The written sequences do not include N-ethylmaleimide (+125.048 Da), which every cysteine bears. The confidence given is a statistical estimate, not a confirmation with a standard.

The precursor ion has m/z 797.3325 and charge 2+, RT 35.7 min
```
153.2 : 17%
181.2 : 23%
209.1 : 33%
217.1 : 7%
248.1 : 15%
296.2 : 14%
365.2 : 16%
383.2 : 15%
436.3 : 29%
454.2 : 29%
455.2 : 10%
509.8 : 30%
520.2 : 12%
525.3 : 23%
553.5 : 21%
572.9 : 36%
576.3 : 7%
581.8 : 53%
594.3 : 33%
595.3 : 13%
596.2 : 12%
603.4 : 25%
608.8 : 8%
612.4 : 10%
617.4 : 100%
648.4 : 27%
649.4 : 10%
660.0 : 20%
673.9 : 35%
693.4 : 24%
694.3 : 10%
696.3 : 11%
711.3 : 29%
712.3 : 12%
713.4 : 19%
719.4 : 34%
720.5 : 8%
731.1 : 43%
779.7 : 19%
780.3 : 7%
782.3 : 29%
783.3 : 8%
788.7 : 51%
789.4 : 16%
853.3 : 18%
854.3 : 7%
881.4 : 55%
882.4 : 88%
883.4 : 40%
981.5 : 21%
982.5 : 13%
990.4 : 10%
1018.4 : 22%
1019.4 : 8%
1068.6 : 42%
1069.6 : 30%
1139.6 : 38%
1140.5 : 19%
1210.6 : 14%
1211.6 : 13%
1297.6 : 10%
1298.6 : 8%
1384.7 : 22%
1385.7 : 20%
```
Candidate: HGSYEDAVHSGALND with a sodium ion in place of a proton (+21.982 Da); the site is not settled, probable
Protein: T-complex protein 1 subunit alpha (TCP1, P17987) | Residues: 542-556 | Taxon: Homo sapiens
Peak annotations:
```
153.2 : 17% = unassigned
181.2 : 23% = unassigned
209.1 : 33% = unassigned
217.1 : 7% = unassigned
248.1 : 15% = y2
296.2 : 14% = unassigned
365.2 : 16% = unassigned
383.2 : 15% = unassigned
436.3 : 29% = unassigned
454.2 : 29% = unassigned
455.2 : 10% = unassigned
509.8 : 30% = b9 2+
520.2 : 12% = unassigned
525.3 : 23% = unassigned
553.5 : 21% = b10 2+
572.9 : 36% = unassigned
576.3 : 7% = y6
581.8 : 53% = b11 2+
594.3 : 33% = unassigned
595.3 : 13% = unassigned
596.2 : 12% = unassigned
603.4 : 25% = unassigned
608.8 : 8% = unassigned
612.4 : 10% = unassigned
617.4 : 100% = b12 2+
648.4 : 27% = unassigned
649.4 : 10% = unassigned
660.0 : 20% = unassigned
673.9 : 35% = b13 2+
693.4 : 24% = b6-H2O
694.3 : 10% = b6-H2O isotope
696.3 : 11% = y7-NH3
711.3 : 29% = b6
712.3 : 12% = b6 isotope
713.4 : 19% = y7
719.4 : 34% = unassigned
720.5 : 8% = unassigned
731.1 : 43% = b14 2+
779.7 : 19% = unassigned
780.3 : 7% = unassigned
782.3 : 29% = b7
783.3 : 8% = b7 isotope
788.7 : 51% = p-H2O 2+
789.4 : 16% = unassigned
853.3 : 18% = a8
854.3 : 7% = unassigned
881.4 : 55% = b8
882.4 : 88% = unassigned
883.4 : 40% = y9
981.5 : 21% = y10-NH3
982.5 : 13% = y10-NH3 isotope
990.4 : 10% = unassigned
1018.4 : 22% = b9
1019.4 : 8% = b9 isotope
1068.6 : 42% = unassigned
1069.6 : 30% = unassigned
1139.6 : 38% = unassigned
1140.5 : 19% = unassigned
1210.6 : 14% = unassigned
1211.6 : 13% = unassigned
1297.6 : 10% = unassigned
1298.6 : 8% = unassigned
1384.7 : 22% = unassigned
1385.7 : 20% = unassigned
```

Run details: The study covers Homo sapiens and Mus musculus. Recorded for this sample: extract: in-gel tryptic digest. The digest was prepared with trypsin. Spectra were recorded on Orbitrap Fusion Lumos using HCD fragmentation. MS2 resolution: low (0.5 m/z tolerance).